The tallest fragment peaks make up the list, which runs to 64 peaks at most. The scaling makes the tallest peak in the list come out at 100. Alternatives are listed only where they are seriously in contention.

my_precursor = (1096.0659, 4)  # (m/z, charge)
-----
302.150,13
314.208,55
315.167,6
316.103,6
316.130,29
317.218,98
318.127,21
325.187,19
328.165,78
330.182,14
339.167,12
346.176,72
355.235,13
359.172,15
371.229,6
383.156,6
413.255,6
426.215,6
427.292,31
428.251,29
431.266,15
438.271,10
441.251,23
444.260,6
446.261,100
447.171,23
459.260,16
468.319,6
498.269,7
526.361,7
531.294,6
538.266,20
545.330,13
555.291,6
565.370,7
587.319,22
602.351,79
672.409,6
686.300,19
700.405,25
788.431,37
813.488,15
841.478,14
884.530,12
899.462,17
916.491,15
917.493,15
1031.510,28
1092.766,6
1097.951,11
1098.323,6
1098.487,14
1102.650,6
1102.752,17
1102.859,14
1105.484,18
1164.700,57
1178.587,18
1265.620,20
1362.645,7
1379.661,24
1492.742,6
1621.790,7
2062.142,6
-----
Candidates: {"LNPFTLGALIAMYEHKIFVQGVMWEINSFDQWGVELGK": "good, 90%"}
Precursor mass error: +5.2 ppm
Explained intensity: 58%
Cleavages seen: 13 of 37
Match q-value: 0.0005
Assigned peaks:
| m/z | ion |
|---|---|
| 315.17 | INS internal |
| 317.22 | y3+ |
| 325.19 | b3+ |
| 328.17 | PFT-H2O internal |
| 346.18 | PFT internal |
| 355.24 | LGAL internal |
| 359.17 | NPF internal |
| 428.25 | y4-H2O+ |
| 446.26 | y4+ |
| 447.17 | MWE internal |
| 459.26 | PFTL internal |
| 545.33 | y5+ |
| 555.29 | b5-H2O+ |
| 587.32 | PFTLGA internal |
| 602.35 | y6+ |
| 788.43 | y7+ |
| 899.46 | y8-NH3+ |
| 916.49 | y8+ |
| 917.49 | y8+ M+1 |
| 1031.51 | y9+ |
| 1178.59 | y10+ |
| 1265.62 | y11+ |
| 1362.65 | y12-NH3+ |
| 1379.66 | y12+ |
| 1492.74 | y13+ |
| 1621.79 | y14+ |

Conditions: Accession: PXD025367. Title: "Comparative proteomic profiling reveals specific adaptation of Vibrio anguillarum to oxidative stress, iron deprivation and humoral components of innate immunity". Cultures in LB with 2% salt (LBs20) at 25°C harvested at several OD600 values or grown in M9va with salmon serum; pellet and secretome separated, bead homogenization, TCA precipitation, trypsin digestion, nanoLC-MS/MS on Ultimate 3000 with Q Exactive. Conditions of this sample: organism: Vibrio anguillarum. Digestion protease: trypsin. Recorded with HCD fragmentation (instrument: Q Exactive).